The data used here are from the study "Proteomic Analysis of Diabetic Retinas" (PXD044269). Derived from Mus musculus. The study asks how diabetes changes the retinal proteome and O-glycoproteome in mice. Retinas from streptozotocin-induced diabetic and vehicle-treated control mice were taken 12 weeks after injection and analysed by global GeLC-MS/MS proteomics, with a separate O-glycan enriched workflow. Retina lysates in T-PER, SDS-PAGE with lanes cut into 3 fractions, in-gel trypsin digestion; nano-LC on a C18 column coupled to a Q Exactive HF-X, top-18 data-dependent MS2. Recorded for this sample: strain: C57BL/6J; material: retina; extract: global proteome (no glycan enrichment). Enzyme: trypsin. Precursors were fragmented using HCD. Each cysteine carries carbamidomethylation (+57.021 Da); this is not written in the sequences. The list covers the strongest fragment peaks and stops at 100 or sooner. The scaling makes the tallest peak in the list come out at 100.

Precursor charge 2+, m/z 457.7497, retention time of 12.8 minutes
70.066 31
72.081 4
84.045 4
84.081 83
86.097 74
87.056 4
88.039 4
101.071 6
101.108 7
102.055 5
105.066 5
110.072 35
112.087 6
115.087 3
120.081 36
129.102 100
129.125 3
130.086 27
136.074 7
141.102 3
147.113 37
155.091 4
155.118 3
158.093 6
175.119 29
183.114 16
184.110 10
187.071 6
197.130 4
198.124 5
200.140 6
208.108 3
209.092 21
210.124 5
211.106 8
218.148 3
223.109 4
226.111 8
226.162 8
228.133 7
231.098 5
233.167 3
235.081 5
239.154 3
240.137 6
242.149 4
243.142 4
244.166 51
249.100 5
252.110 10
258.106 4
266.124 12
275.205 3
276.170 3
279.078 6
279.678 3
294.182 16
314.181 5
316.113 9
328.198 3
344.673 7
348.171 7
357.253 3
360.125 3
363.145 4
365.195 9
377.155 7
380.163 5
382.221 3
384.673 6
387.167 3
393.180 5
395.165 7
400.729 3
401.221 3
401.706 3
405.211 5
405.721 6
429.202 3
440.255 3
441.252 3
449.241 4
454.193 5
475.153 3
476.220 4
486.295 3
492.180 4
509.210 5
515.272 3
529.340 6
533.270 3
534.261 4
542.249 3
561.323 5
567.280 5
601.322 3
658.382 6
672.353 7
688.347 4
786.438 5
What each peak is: y1 147.113, y2 244.166, y3 357.253, y4 486.295, y5 601.322, y6 672.353, y7^2 400.729, b2 243.142, b3 314.181, b4 429.202, y1-18 129.102, y1-17 130.086, a1 87.056, prec-17^2 449.241, ADE internal 316.113, immonium P 70.066, immonium E-18 84.045, immonium K-17 84.081, immonium L/I 86.097, immonium D 88.039, immonium K 101.108, immonium E 102.055
Candidate peptides:
- NKADELPK - 99%
PTMs: none | Formula: C39H67N11O14 | Share of listed intensity explained: 48% | Taxon: Mus musculus | Order not shown by the fragments: none